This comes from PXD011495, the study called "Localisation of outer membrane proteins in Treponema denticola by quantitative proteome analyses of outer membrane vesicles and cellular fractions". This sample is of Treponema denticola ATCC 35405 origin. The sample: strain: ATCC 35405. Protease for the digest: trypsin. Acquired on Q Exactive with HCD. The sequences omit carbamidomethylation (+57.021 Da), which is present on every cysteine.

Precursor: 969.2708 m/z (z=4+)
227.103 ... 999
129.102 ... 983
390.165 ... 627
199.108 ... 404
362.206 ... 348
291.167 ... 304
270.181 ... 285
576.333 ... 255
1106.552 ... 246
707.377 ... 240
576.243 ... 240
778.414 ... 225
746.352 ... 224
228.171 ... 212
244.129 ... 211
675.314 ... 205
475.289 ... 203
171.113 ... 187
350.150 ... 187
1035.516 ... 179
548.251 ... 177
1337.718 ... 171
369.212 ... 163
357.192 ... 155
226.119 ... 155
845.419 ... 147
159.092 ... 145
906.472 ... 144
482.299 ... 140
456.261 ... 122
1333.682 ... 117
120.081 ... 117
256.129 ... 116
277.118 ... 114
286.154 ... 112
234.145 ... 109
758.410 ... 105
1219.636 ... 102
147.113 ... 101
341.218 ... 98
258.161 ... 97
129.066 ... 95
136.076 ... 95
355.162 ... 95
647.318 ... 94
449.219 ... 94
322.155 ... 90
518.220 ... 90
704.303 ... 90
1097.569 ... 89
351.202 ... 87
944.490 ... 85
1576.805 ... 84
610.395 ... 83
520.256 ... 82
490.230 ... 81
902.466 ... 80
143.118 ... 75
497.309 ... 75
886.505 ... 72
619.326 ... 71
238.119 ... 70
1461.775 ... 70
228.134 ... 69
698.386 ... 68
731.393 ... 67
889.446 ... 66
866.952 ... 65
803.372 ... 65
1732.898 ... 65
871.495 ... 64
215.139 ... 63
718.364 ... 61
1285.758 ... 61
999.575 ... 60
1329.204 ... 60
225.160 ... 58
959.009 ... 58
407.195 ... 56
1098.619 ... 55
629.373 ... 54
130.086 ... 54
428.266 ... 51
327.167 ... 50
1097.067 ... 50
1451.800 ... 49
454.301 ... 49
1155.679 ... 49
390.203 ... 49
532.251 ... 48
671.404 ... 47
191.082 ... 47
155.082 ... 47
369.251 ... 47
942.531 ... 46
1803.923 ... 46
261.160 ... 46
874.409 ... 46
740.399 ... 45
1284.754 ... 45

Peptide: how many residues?
A total of 37 residues.

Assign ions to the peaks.
147.113 → y1
234.145 → y2
291.167 → y3
362.206 → y4
475.289 → y5
576.333 → y6
707.377 → y7
778.414 → y8
906.472 → y9
1035.516 → y10
1106.552 → y11
1219.636 → y12
1333.682 → y13
1461.775 → y14
731.393 → y14²⁺
1576.805 → y15
1732.898 → y17
866.952 → y17²⁺
1803.923 → y18
902.466 → y18²⁺
959.009 → y19²⁺
1097.067 → y21²⁺
1337.718 → y26²⁺
129.066 → b2
226.119 → b3
355.162 → b4
518.220 → b5
704.303 → b6
803.372 → b7
874.409 → b8
129.102 → y1-H2O
130.086 → y1-NH3
889.446 → y9-NH3
1329.204 → y26-NH3²⁺
327.167 → a4
490.230 → a5
228.134 → int(AGV)
238.119 → int(PGT-H2O)
256.129 → int(PGT)
270.181 → int(VAV)
341.218 → int(LAGV)
357.192 → int(WVA)
369.212 → int(PGTI)
369.251 → int(VAVV)
390.165 → int(PEY)
390.203 → int(IFE)
449.219 → int(YWV)
456.261 → int(WVAV)
482.299 → int(PGTII)
520.256 → int(YWVA)
576.243 → int(PEYW)
675.314 → int(PEYWV)
746.352 → int(PEYWVA)
120.081 → F immonium
136.076 → Y immonium
159.092 → W immonium
1097.569 → y21²⁺ 13C

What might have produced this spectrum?
* GAPEYWVAVVKPGTIIFELAGVDKNLAEQAMTLAGSK - almost certain

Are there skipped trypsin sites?
Number missed: 1, directly after K24.

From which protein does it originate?
Large ribosomal subunit protein uL16 (rplP, Q73PM5), residues 89 to 125.

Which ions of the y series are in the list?
y1, y2, y3, y4, y5, y6, y7, y8, y9, y10, y11, y12, y13, y14, y15, y17, y18, y19, y21 and y26.